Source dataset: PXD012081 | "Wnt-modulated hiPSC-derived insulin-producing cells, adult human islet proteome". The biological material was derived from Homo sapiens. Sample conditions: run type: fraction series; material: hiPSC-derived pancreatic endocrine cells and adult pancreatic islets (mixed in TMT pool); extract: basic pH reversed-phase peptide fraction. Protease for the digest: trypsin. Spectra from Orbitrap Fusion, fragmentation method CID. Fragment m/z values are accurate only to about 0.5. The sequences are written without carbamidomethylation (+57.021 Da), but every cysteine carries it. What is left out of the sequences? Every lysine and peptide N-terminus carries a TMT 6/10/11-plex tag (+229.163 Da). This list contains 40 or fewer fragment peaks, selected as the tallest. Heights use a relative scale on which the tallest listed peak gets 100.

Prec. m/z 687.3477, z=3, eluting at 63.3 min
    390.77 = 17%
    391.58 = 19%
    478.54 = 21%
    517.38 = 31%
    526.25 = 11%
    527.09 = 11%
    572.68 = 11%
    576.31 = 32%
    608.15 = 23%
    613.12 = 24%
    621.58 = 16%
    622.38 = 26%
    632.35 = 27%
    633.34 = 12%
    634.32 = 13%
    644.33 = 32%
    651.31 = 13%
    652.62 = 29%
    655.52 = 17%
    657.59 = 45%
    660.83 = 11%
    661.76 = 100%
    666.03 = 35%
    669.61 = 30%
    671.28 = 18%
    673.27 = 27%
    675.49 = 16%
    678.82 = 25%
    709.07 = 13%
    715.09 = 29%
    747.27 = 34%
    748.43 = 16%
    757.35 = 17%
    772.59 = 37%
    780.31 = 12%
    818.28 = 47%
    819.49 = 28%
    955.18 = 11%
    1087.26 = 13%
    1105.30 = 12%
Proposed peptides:
* ATIELCSTHAN(deam)DASALR	95%
Elemental formula: C82[13C]4H143N24[15N]O31S | Precursor error: +0.3 ppm | Backbone bonds with an ion: 8 of 16 | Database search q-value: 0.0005 | Protein: Exportin-2 (CSE1L, P55060) | Residues: 190-206 | Observed mass: 2059.021 Da | Order not fixed by the main ion series: A1-E4, S7-T8, A13-R17
Peaks accounted for:
    390.77 = 17% <n/a>
    391.58 = 19% <n/a>
    478.54 = 21% <y9^2>
    517.38 = 31% <y5>
    526.25 = 11% <n/a>
    527.09 = 11% <n/a>
    572.68 = 11% <y11^2>
    576.31 = 32% <n/a>
    608.15 = 23% <n/a>
    613.12 = 24% <n/a>
    621.58 = 16% <n/a>
    622.38 = 26% <n/a>
    632.35 = 27% <y6>
    633.34 = 12% <y6+i>
    634.32 = 13% <n/a>
    644.33 = 32% <b4>
    651.31 = 13% <n/a>
    652.62 = 29% <y12^2>
    655.52 = 17% <n/a>
    657.59 = 45% <b10^2>
    660.83 = 11% <n/a>
    661.76 = 100% <n/a>
    666.03 = 35% <n/a>
    669.61 = 30% <n/a>
    671.28 = 18% <n/a>
    673.27 = 27% <n/a>
    675.49 = 16% <n/a>
    678.82 = 25% <n/a>
    709.07 = 13% <y13^2>
    715.09 = 29% <b11^2>
    747.27 = 34% <y7>
    748.43 = 16% <y7+i>
    757.35 = 17% <b5>
    772.59 = 37% <b12^2>
    780.31 = 12% <n/a>
    818.28 = 47% <y8>
    819.49 = 28% <n/a>
    955.18 = 11% <n/a>
    1087.26 = 13% <n/a>
    1105.30 = 12% <n/a>